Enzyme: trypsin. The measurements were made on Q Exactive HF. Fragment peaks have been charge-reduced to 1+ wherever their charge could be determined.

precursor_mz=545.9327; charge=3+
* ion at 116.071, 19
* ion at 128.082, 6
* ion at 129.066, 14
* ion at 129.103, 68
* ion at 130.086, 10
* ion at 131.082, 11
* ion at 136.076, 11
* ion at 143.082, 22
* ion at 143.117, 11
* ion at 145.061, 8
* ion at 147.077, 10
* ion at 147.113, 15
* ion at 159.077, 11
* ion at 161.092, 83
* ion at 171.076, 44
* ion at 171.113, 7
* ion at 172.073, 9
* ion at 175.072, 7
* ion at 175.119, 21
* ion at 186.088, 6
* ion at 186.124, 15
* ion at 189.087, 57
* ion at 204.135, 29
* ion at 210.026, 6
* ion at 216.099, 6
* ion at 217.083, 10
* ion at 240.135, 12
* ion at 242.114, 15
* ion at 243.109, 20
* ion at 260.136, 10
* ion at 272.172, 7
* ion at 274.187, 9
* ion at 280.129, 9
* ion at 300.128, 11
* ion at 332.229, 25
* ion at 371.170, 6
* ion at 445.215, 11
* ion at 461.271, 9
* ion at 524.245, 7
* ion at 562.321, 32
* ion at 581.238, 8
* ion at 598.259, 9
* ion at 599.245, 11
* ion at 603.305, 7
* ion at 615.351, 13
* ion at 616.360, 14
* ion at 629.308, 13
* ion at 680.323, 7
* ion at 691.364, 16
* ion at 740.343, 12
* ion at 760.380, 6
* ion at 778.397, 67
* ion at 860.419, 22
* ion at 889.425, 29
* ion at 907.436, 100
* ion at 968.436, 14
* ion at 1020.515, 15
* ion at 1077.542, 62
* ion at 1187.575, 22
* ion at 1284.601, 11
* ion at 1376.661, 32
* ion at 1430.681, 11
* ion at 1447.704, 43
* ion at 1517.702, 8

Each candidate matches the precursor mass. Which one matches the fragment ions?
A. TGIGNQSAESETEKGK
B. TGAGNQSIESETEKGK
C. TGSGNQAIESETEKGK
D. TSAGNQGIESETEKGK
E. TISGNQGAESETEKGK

Answer D: TSAGNQGIESETEKGK.

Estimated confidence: 99%
Interpreted peaks: 147.113 = y(1), 204.135 = y(2), 332.229 = y(3), 461.271 = y(4), 562.321 = y(5), 691.364 = y(6), 778.397 = y(7), 907.436 = y(8), 1020.515 = y(9), 1077.542 = y(10), 603.305 = y(11)++, 1376.661 = y(13), 1447.704 = y(14), 189.087 = b(2), 129.103 = y(1)-H2O, 130.086 = y(1)-NH3, 186.124 = y(2)-H2O, 760.380 = y(7)-H2O, 889.425 = y(8)-H2O, 445.215 = y(8)-H2O++, 680.323 = y(13)-NH3++, 1430.681 = y(14)-NH3, 1517.702 = y(15)-NH3, 171.076 = b(2)-H2O, 242.114 = b(3)-H2O, 598.259 = b(7)-H2O, 599.245 = b(7)-NH3, 161.092 = a(2), 129.066 = int AG, 131.082 = int SA-CO, 143.117 = int GI-CO, 159.077 = int SA, 171.113 = int GI, 172.073 = int GN, 186.088 = int QG, 216.099 = int SAG, 217.083 = int ES, 243.109 = int NQ, 300.128 = int GNQ, 371.170 = int AGNQ